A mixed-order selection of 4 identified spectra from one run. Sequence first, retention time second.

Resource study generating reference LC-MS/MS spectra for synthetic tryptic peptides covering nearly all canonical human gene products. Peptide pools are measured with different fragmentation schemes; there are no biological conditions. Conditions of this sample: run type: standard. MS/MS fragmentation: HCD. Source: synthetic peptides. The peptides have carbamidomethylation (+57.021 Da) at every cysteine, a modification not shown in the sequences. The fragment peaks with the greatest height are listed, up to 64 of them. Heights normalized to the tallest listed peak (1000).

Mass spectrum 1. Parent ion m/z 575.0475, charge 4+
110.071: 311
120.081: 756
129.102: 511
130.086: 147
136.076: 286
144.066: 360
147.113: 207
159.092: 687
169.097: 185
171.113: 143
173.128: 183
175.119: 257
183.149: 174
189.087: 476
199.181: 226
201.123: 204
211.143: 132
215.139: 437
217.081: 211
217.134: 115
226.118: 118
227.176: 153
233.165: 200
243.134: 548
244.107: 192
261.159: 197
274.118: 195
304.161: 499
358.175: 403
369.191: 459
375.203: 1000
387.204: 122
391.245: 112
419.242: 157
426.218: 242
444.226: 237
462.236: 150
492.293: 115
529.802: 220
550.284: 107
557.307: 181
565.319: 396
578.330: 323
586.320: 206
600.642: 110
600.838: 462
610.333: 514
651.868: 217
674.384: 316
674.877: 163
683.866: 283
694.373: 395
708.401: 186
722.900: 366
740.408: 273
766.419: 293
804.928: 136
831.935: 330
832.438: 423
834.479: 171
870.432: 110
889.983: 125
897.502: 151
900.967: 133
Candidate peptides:
* DTPALHMSPFAAGVTLLRDER (prob. 99%)
Peak labels: 110.07 (H immonium) | 120.08 (F immonium) | 175.12 (y1) | 189.09 (a2) | 217.08 (b2) | 304.16 (y2) | 387.20 (int(PFAA)) | 419.24 (int(PALH)) | 444.23 (int(PFAAG)) | 529.80 (y9^2) | 550.28 (int(PALHM)) | 565.32 (y10^2) | 600.64 (y16^3) | 600.84 (y11^2) | 694.37 (y19^3) | 722.90 (y13^2) | 766.42 (y14^2) | 831.94 (y15^2) | 832.44 (y15^2 13C)
Retention time: 48.7 min

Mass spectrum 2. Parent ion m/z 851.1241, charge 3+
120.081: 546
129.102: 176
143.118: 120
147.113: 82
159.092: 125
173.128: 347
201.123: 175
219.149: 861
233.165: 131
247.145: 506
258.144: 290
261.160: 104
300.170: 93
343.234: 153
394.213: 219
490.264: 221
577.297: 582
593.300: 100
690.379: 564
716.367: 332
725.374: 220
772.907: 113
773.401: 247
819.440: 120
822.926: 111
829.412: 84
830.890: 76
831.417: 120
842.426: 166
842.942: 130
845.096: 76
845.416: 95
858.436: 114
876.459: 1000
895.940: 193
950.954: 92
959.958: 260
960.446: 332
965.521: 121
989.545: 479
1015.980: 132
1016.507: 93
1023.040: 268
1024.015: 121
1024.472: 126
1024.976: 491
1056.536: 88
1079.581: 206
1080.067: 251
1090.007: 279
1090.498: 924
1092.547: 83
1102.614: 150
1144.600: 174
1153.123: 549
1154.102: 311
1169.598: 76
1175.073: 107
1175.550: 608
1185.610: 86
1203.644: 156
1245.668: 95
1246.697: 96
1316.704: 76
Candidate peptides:
* FVFIDENVQKQTLIWLSSQQK (prob. 99%)
Peak labels: 120.08 (F immonium) | 129.10 (y1-H2O) | 147.11 (y1) | 159.09 (W immonium) | 173.13 (int(LS-CO)) | 201.12 (int(LS)) | 219.15 (a2) | 233.17 (int(FI-CO)) | 247.15 (b2) | 258.14 (y2-NH3) | 261.16 (int(FI)) | 300.17 (int(IW)) | 394.21 (b3) | 490.26 (y4) | 577.30 (y5) | 690.38 (y6) | 716.37 (b12-H2O^2) | 725.37 (b12^2) | 772.91 (b13-H2O^2) | 773.40 (b13-NH3^2) | 876.46 (y7) | 965.52 (y16^2) | 989.55 (y8) | 1023.04 (y17^2) | 1079.58 (y18^2) | 1092.55 (b9) | 1144.60 (y19-NH3^2) | 1153.12 (y19^2)
Retention time: 52.6 min

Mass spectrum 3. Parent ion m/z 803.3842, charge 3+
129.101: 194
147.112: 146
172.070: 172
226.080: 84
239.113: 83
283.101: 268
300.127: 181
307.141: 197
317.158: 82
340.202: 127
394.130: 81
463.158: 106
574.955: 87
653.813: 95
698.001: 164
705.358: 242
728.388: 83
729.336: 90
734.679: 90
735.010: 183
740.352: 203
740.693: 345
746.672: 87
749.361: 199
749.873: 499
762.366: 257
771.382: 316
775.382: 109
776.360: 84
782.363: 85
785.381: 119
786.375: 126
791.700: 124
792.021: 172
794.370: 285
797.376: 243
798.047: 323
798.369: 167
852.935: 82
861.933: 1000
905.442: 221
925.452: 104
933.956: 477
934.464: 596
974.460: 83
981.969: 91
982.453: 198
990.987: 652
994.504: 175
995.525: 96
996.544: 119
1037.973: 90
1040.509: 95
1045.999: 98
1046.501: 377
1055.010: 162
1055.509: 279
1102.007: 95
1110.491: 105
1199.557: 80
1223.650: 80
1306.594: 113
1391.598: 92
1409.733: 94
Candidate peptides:
* GNQQNGSPTDWTKPRSTFVCK (prob. 99%)
Peak labels: 129.10 (y1-H2O) | 147.11 (y1) | 172.07 (b2) | 283.10 (b3-NH3) | 300.13 (b3) | 307.14 (y2) | 705.36 (y11^2) | 797.38 (p-H2O^3) | 852.94 (y14-H2O^2) | 861.93 (y14^2) | 905.44 (y15^2) | 925.45 (y16-NH3^2) | 933.96 (y16^2) | 934.46 (y16^2 13C) | 981.97 (y17-H2O^2) | 982.45 (y17-NH3^2) | 990.99 (y17^2) | 994.50 (y8) | 1046.00 (y18-H2O^2) | 1046.50 (y18-NH3^2) | 1055.01 (y18^2) | 1055.51 (y18^2 13C) | 1223.65 (y10) | 1409.73 (y11)
Retention time: 27.4 min

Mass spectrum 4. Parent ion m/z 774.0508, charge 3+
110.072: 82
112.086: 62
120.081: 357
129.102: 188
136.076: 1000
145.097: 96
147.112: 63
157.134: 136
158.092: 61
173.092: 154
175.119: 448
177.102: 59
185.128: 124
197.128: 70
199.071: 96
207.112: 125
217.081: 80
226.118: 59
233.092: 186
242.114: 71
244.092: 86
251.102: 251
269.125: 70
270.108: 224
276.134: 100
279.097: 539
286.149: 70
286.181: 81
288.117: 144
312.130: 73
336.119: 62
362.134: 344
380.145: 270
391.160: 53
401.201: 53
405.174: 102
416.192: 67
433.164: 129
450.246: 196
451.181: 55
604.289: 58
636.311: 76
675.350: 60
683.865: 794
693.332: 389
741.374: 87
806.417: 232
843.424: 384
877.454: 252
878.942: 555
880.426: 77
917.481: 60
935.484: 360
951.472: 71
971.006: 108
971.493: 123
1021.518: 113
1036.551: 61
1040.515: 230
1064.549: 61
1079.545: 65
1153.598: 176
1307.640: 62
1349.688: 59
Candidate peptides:
* YDTALAGFDGRLYAIGGEFQR (prob. 99%)
Peak labels: 112.09 (R-NH3 immonium) | 120.08 (F immonium) | 136.08 (Y immonium) | 145.10 (int(TA-CO)) | 157.13 (int(AL-CO)) | 158.09 (y1-NH3) | 173.09 (int(TA)) | 175.12 (y1) | 185.13 (int(AL)) | 199.07 (int(DT-H2O)) | 217.08 (int(DT)) | 244.09 (int(GGE)) | 251.10 (a2) | 270.11 (int(DTA-H2O)) | 276.13 (int(FQ)) | 279.10 (b2) | 286.15 (y2-NH3) | 288.12 (int(DTA)) | 362.13 (b3-H2O) | 380.15 (b3) | 391.16 (int(AGFD)) | 401.20 (int(DTAL)) | 405.17 (int(EFQ)) | 450.25 (y3) | 451.18 (b4) | 636.31 (y5) | 675.35 (y12-NH3^2) | 683.87 (y12^2) | 693.33 (y6) | 741.37 (y13^2) | 806.42 (y7) | 843.42 (y15^2) | 877.45 (y8) | 878.94 (y16^2) | 935.48 (y17^2) | 971.01 (y18^2) | 1021.52 (y19^2) | 1040.52 (y9) | 1153.60 (y10) | 1349.69 (y12-NH3)
Retention time: 47.9 min